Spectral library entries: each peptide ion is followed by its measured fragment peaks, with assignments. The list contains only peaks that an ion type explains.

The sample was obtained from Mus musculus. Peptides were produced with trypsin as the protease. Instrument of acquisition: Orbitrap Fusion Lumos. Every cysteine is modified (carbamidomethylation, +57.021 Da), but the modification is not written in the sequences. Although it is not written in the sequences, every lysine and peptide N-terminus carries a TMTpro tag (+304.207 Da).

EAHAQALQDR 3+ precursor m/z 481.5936
110.07 999 imm H
112.09 57 imm R-NH3
158.09 210 y1-NH3
175.12 614 y1
181.11 83 int(AH-CO)
200.10 85 int(AQ)
209.10 92 int(AH)
271.14 104 int(AQA)
305.21 204 whole tag
401.18 76 y3-NH3
406.26 94 a1
418.20 67 y3
421.23 95 b5(2+)
434.26 600 b1
477.30 136 a2
505.29 785 b2
531.29 123 y4
602.32 231 y5
614.36 367 a3
642.35 327 b3
713.36 128 y6-NH3
730.38 179 y6
801.42 464 y7
Confidence in the match: very high

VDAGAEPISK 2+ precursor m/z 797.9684
244.09 72 int(DAG)
305.21 639 whole tag
376.29 354 a1
404.28 501 b1
451.32 458 y1
519.31 698 b2
538.35 552 y2
562.35 57 a3
590.35 201 b3
647.37 380 b4
690.41 193 a5
718.40 463 b5
730.48 61 y4-H2O
748.49 999 y4
788.96 64 p-H2O(2+)
819.45 179 a6
847.45 770 b6
859.52 118 y5-H2O
877.53 117 y5
944.50 167 b7
948.57 77 y6
1005.59 82 y7
1029.59 81 a8
1057.58 138 b8
1076.62 132 y8
1191.65 82 y9
Confidence in the match: very high

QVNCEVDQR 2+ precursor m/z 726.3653
112.09 21 imm R-NH3
157.11 20 y1-H2O
158.09 41 y1-NH3
175.12 167 y1
244.09 26 int(DQ)
275.08 32 int(NC)
285.17 61 y2-H2O
286.15 141 y2-NH3
290.08 27 int(CE)
303.18 999 y2
305.21 40 whole tag
374.15 13 int(VNC)
389.15 15 int(CEV)
401.18 33 y3-NH3
404.12 45 int(NCE)
405.28 45 a1
418.20 23 y3
433.27 158 b1
503.19 41 int(VNCE)
504.17 15 int(CEVD)
504.34 20 a2
517.27 61 y4
532.34 62 b2
646.31 18 y5
646.38 66 b3
778.42 17 a4
806.35 22 y6
806.41 33 b4
903.36 32 y7-NH3
907.46 27 a5
918.43 12 b5-NH3
920.39 34 y7
935.45 69 b5
1019.45 51 y8
1149.55 47 b7
Confidence in the match: very high